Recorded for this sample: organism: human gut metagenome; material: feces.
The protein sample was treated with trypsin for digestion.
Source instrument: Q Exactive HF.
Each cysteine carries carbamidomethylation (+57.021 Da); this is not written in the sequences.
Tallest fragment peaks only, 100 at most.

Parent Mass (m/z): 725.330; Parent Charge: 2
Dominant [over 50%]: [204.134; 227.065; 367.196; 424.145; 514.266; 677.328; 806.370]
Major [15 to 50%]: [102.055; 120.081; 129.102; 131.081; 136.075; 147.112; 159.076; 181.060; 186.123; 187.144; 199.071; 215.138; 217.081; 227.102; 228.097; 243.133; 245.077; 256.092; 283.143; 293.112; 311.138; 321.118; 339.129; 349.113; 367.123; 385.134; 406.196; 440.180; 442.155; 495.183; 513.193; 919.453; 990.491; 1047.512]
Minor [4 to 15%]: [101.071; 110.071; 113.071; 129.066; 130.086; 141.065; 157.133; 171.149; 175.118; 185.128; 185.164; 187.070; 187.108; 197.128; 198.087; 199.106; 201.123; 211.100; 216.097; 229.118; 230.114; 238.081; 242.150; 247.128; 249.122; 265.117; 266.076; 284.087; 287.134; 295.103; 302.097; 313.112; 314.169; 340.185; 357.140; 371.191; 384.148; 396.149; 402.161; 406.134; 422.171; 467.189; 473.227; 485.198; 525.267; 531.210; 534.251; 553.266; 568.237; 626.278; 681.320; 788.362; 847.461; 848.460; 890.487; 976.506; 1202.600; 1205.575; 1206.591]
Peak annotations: 101.071 internal-GA-CO, 102.055 a1, 120.081 imm(F), 129.066 internal-GA, 129.102 y1-H2O, 130.086 y1-NH3, 131.081 internal-GT-CO, 136.075 imm(Y), 141.065 internal-GT-H2O, 147.112 y1, 157.133 internal-AI-CO, 159.076 internal-GT, 185.128 internal-AI, 186.123 y2-H2O, 187.108 y2-NH3, 198.087 internal-GTG-H2O, 204.134 y2, 215.138 internal-IE-CO, 216.097 internal-GTG, 217.081 a2, 227.065 b2-H2O, 230.114 internal-TGA, 242.150 internal-GAI, 243.133 internal-IE, 245.077 b2, 265.117 internal-EY-CO, 283.143 internal-YF-CO, 284.087 b3-H2O, 287.134 internal-GTGA, 293.112 internal-EY, 302.097 b3, 311.138 internal-YF, 314.169 internal-AIE, 367.196 y3, 371.191 internal-GAIE, 385.134 b4-H2O, 406.196 internal-IEY, 422.171 internal-EYF-H2O, 440.180 internal-EYF, 442.155 b5-H2O, 513.193 b6-H2O, 514.266 y4, 553.266 internal-IEYF, 626.278 b7-H2O, 677.328 y5, 788.362 y6-H2O, 806.370 y6, 919.453 y7, 990.491 y8, 1047.512 y9, 1205.575 y11
Likeliest peptide: EDGTGAIEYFYGK
Assignment confidence: 99%
Elemental formula: C66H92N14O23
Theoretical neutral mass: 1448.6460 Da
Explained intensity: 67%
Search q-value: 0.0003